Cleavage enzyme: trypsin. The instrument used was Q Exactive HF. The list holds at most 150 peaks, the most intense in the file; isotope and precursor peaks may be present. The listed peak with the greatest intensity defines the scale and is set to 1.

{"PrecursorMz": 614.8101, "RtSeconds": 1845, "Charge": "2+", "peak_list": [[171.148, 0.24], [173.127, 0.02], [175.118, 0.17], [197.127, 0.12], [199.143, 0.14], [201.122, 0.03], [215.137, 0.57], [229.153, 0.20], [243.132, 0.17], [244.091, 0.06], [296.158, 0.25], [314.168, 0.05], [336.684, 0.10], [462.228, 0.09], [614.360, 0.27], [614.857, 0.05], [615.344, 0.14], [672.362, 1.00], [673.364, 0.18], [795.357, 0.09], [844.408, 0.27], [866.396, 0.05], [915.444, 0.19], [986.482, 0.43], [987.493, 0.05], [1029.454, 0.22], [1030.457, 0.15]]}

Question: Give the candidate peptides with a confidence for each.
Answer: EIAAGDPLGTER
How sure: firm
Alternatives: none

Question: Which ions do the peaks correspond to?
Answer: y6 672.36, a2 215.14, y10 986.48, y8 844.41, b3-H2O 296.16, y9 915.44, y6 iso1 673.36, b2 243.13, y1 175.12, y6(2+) 336.68, y4 462.23, internal AGD 244.09, b3 314.17, y10 iso1 987.49

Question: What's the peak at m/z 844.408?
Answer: The peak at m/z 844.408 is the ion y8, which here means the last 8 residues (GDPLGTER), charge 1+.

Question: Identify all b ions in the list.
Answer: b2 and b3.

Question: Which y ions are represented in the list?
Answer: y1, y4, y6, y8, y9 and y10.

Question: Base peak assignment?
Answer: m/z 672.362 represents y6, namely the last 6 residues (PLGTER), charge 1+.